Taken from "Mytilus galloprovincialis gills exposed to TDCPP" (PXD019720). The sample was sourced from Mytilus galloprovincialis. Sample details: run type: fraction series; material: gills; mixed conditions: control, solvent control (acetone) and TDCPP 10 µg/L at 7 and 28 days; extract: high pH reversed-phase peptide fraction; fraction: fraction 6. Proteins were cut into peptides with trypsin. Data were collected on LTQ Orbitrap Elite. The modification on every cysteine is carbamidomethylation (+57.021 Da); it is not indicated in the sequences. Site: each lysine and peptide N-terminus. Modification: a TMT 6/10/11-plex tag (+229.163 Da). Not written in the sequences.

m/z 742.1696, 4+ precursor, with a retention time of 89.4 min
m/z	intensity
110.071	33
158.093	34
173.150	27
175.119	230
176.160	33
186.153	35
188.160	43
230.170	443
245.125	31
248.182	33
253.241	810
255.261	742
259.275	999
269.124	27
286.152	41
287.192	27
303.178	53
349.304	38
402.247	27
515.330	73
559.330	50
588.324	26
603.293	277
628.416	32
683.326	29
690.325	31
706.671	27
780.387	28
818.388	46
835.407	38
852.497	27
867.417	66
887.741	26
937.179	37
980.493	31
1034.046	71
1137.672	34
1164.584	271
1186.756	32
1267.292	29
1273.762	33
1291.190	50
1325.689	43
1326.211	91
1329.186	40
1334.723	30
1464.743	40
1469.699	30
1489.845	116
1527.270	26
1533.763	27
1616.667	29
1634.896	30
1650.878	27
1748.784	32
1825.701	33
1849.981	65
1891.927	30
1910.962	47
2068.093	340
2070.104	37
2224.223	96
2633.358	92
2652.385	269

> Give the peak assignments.
175.119 y1 | 303.178 y2 | 402.247 y3 | 515.330 y4 | 628.416 y5 | 1186.756 y8 | 1489.845 y11 | 852.497 y13^2 | 287.192 b1 | 603.293 b5 | 690.325 b6 | 818.388 b7 | 588.324 b8^2 | 158.093 y1-NH3 | 286.152 y2-NH3 | 230.170 cleaved tag

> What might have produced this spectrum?
GGSGDSQKSTLSESSNKILVQR
Match probability: 99%